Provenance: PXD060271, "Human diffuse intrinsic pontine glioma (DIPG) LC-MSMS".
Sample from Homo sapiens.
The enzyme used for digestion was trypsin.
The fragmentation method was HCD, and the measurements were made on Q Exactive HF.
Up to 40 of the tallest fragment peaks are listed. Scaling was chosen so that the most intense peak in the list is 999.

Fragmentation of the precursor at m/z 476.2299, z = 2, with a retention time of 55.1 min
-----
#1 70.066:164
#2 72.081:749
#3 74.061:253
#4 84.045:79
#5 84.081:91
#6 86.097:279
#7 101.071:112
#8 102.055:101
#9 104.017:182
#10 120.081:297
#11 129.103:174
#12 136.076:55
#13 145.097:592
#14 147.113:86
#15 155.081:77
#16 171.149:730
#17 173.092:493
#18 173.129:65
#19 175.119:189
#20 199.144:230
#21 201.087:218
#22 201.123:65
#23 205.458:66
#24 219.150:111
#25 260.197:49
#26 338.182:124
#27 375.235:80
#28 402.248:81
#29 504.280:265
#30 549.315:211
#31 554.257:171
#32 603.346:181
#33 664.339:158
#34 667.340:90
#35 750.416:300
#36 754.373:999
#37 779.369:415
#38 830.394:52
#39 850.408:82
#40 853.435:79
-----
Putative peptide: TADDFLNR (confidence 99%)
Chemical formula: C40H62N12O15 | Calculated mass: 950.4458 Da | Intensity explained: 36% | Cleavages seen: 6 of 7 | Taxon: Homo sapiens | Neutral mass: 950.445 Da
Assigned peaks: y1 (175.119); y3 (402.248); y4 (549.315); y5 (664.339); y6 (779.369); y7 (850.408); b2 (173.092); b2-H2O (155.081); a1 (74.061); a2 (145.097); imm. L/I (86.097); imm. F (120.081)